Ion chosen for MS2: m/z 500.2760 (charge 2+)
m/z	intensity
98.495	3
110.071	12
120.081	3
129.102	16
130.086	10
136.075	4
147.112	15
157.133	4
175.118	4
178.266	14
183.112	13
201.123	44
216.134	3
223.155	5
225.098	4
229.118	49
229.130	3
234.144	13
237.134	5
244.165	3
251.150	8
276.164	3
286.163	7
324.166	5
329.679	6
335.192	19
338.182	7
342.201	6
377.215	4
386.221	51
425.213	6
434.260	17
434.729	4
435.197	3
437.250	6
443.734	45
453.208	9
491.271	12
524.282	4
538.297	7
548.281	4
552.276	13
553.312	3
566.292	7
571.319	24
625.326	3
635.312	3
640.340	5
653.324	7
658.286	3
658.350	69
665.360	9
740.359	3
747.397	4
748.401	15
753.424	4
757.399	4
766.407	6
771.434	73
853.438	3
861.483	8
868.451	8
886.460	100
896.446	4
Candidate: IDLSHVTSK
Reliability: 99%
Modified residues: none | Molecular formula: C43H74N12O15 | Theoretical neutral mass: 998.5397 Da | Precursor mass error: -2.2 ppm | Intensity explained: 85% | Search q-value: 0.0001 | Precursor neutral mass: 998.537 Da
Fragment annotation:
147.112: y1+
234.144: y2+
335.192: y3+
434.260: y4+
571.319: y5+
286.163: y5++
658.350: y6+
329.679: y6++
771.434: y7+
386.221: y7++
886.460: y8+
443.734: y8++
229.118: b2+
342.201: b3+
566.292: b5+
665.360: b6+
766.407: b7+
853.438: b8+
129.102: y1-H2O+
130.086: y1-NH3+
216.134: y2-H2O+
553.312: y5-H2O+
640.340: y6-H2O+
753.424: y7-H2O+
377.215: y7-H2O++
868.451: y8-H2O+
434.729: y8-H2O++
548.281: b5-H2O+
748.401: b7-H2O+
201.123: a2+
538.297: a5+
491.271: precursor-H2O++
225.098: SH internal
237.134: HV internal
324.166: SHV internal
338.182: LSH internal
425.213: SHVT internal
437.250: LSHV internal
453.208: DLSH internal
110.071: immonium H

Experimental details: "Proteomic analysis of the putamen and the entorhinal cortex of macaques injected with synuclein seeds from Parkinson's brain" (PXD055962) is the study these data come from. Experimental condition: organism: Papio (baboon). The peptides come from proteins digested with trypsin. Instrument = Orbitrap Fusion Lumos; fragmentation = HCD.